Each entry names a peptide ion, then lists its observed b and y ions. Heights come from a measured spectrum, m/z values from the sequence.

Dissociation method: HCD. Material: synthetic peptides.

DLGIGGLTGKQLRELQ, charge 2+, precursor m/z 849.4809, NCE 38
[
MZ:147.076; i:12; id:y1
MZ:229.118; i:65; id:b2
MZ:260.160; i:4; id:y2
MZ:286.140; i:100; id:b3
MZ:399.224; i:4; id:b4
MZ:456.245; i:2; id:b5
MZ:486.285; i:4; id:y8^2+
MZ:513.267; i:7; id:b6
MZ:520.790; i:2; id:b11^2+
MZ:536.809; i:6; id:y9^2+
MZ:545.304; i:12; id:y4
MZ:577.332; i:3; id:b12^2+
MZ:593.351; i:2; id:y10^2+
MZ:621.862; i:4; id:y11^2+
MZ:626.351; i:1; id:b7
MZ:650.373; i:10; id:y12^2+
MZ:658.388; i:15; id:y5
MZ:706.915; i:3; id:y13^2+
MZ:735.425; i:4; id:y14^2+
MZ:786.447; i:21; id:y6
MZ:791.967; i:1; id:y15^2+
MZ:914.542; i:9; id:y7
MZ:971.563; i:34; id:y8
MZ:1040.573; i:4; id:b11
MZ:1072.611; i:38; id:y9
MZ:1153.658; i:3; id:b12
MZ:1185.695; i:7; id:y10
MZ:1242.716; i:12; id:y11
MZ:1299.738; i:41; id:y12
]

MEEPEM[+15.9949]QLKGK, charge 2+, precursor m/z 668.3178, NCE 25
[
MZ:147.113; i:4; id:y1
MZ:204.134; i:28; id:y2
MZ:261.090; i:76; id:b2
MZ:332.229; i:13; id:y3
MZ:390.133; i:59; id:b3
MZ:445.313; i:5; id:y4
MZ:473.755; i:63; id:y8^2+
MZ:487.186; i:1; id:b4
MZ:538.276; i:51; id:y9^2+
MZ:573.372; i:5; id:y5
MZ:602.798; i:16; id:y10^2+
MZ:616.228; i:2; id:b5
MZ:720.407; i:7; id:y6
MZ:763.264; i:2; id:b6
MZ:849.450; i:4; id:y7
MZ:891.322; i:4; id:b7
MZ:946.503; i:100; id:y8
MZ:1004.406; i:10; id:b8
MZ:1075.545; i:26; id:y9
MZ:1132.501; i:4; id:b9
MZ:1189.523; i:2; id:b10
MZ:1204.588; i:8; id:y10
]

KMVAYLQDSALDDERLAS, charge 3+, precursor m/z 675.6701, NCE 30
[
MZ:106.050; i:17; id:y1
MZ:177.087; i:13; id:y2
MZ:359.211; i:12; id:b3
MZ:430.248; i:12; id:b4
MZ:446.272; i:11; id:y4
MZ:459.730; i:9; id:y8^2+
MZ:518.760; i:7; id:b9^2+
MZ:575.315; i:34; id:y5
MZ:593.312; i:43; id:b5
MZ:690.342; i:32; id:y6
MZ:706.396; i:34; id:b6
MZ:805.369; i:100; id:y7
MZ:834.454; i:8; id:b7
MZ:868.420; i:18; id:b15^2+
MZ:918.453; i:51; id:y8
MZ:924.962; i:9; id:b16^2+
MZ:949.481; i:17; id:b8
MZ:960.480; i:7; id:b17^2+
MZ:989.490; i:13; id:y9
MZ:1036.513; i:8; id:b9
MZ:1076.522; i:8; id:y10
MZ:1107.550; i:30; id:b10
MZ:1191.549; i:9; id:y11
]

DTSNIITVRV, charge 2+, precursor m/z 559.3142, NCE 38
[
MZ:217.082; i:25; id:b2
MZ:274.187; i:13; id:y2
MZ:304.114; i:2; id:b3
MZ:373.256; i:9; id:y3
MZ:418.157; i:9; id:b4
MZ:474.303; i:58; id:y4
MZ:531.241; i:7; id:b5
MZ:587.388; i:100; id:y5
MZ:700.472; i:29; id:y6
MZ:814.515; i:19; id:y7
MZ:901.547; i:27; id:y8
]

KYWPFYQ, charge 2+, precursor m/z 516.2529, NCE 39
[
MZ:147.076; i:100; id:y1
MZ:292.166; i:8; id:b2
MZ:310.140; i:45; id:y2
MZ:457.208; i:2; id:y3
MZ:478.245; i:26; id:b3
MZ:554.261; i:9; id:y4
MZ:575.298; i:9; id:b4
MZ:722.366; i:12; id:b5
MZ:885.429; i:3; id:b6
]

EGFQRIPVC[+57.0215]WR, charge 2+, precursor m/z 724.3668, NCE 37
[
MZ:175.119; i:32; id:y1
MZ:187.071; i:7; id:b2
MZ:334.140; i:3; id:b3
MZ:359.179; i:2; id:y5^2+
MZ:361.198; i:10; id:y2
MZ:366.195; i:1; id:b6^2+
MZ:414.722; i:2; id:b7^2+
MZ:462.198; i:2; id:b4
MZ:493.771; i:3; id:y7^2+
MZ:521.229; i:10; id:y3
MZ:544.271; i:1; id:b9^2+
MZ:557.801; i:2; id:y8^2+
MZ:618.299; i:25; id:b5
MZ:620.297; i:5; id:y4
MZ:631.335; i:3; id:y9^2+
MZ:659.846; i:36; id:y10^2+
MZ:717.350; i:100; id:y5
MZ:731.383; i:12; id:b6
MZ:830.434; i:29; id:y6
MZ:927.505; i:14; id:b8
MZ:1087.535; i:9; id:b9
MZ:1273.615; i:4; id:b10
]

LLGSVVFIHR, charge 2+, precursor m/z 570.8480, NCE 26
[
MZ:175.119; i:6; id:y1
MZ:227.175; i:45; id:b2
MZ:284.197; i:6; id:b3
MZ:312.178; i:10; id:y2
MZ:336.203; i:2; id:y5^2+
MZ:371.229; i:6; id:b4
MZ:385.737; i:1; id:y6^2+
MZ:425.262; i:9; id:y3
MZ:429.253; i:4; id:y7^2+
MZ:457.764; i:37; id:y8^2+
MZ:470.297; i:6; id:b5
MZ:514.306; i:27; id:y9^2+
MZ:569.366; i:3; id:b6
MZ:572.330; i:29; id:y4
MZ:671.399; i:43; id:y5
MZ:716.434; i:2; id:b7
MZ:770.467; i:18; id:y6
MZ:829.518; i:1; id:b8
MZ:857.499; i:10; id:y7
MZ:914.521; i:100; id:y8
MZ:966.577; i:2; id:b9
MZ:1027.605; i:7; id:y9
]

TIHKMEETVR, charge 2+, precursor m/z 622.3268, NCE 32
[
MZ:175.119; i:6; id:y1
MZ:215.139; i:2; id:b2
MZ:352.198; i:23; id:b3
MZ:375.235; i:3; id:y3
MZ:446.731; i:6; id:y7^2+
MZ:480.293; i:5; id:b4
MZ:504.278; i:6; id:y4
MZ:515.261; i:100; id:y8^2+
MZ:571.803; i:5; id:y9^2+
MZ:611.333; i:3; id:b5
MZ:633.320; i:11; id:y5
MZ:764.361; i:45; id:y6
MZ:892.456; i:41; id:y7
MZ:1029.515; i:16; id:y8
]

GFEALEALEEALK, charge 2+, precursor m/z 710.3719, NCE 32
[
MZ:147.113; i:14; id:y1
MZ:205.097; i:100; id:b2
MZ:260.197; i:13; id:y2
MZ:331.234; i:22; id:y3
MZ:334.140; i:63; id:b3
MZ:405.177; i:40; id:b4
MZ:460.277; i:28; id:y4
MZ:508.287; i:1; id:y9^2+
MZ:518.261; i:8; id:b5
MZ:589.319; i:32; id:y5
MZ:647.304; i:3; id:b6
MZ:702.403; i:34; id:y6
MZ:718.341; i:4; id:b7
MZ:773.440; i:66; id:y7
MZ:902.483; i:89; id:y8
MZ:1015.567; i:53; id:y9
MZ:1086.604; i:40; id:y10
MZ:1215.647; i:14; id:y11
]

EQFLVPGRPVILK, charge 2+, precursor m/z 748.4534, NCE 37
[
MZ:147.113; i:7; id:y1
MZ:258.108; i:39; id:b2
MZ:260.197; i:5; id:y2
MZ:373.281; i:2; id:y3
MZ:405.177; i:27; id:b3
MZ:440.292; i:4; id:y8^2+
MZ:518.261; i:4; id:b4
MZ:569.402; i:5; id:y5
MZ:725.503; i:1; id:y6
MZ:782.525; i:3; id:y7
MZ:879.577; i:100; id:y8
MZ:978.646; i:27; id:y9
MZ:1091.730; i:16; id:y10
MZ:1236.710; i:2; id:b11
MZ:1238.798; i:15; id:y11
]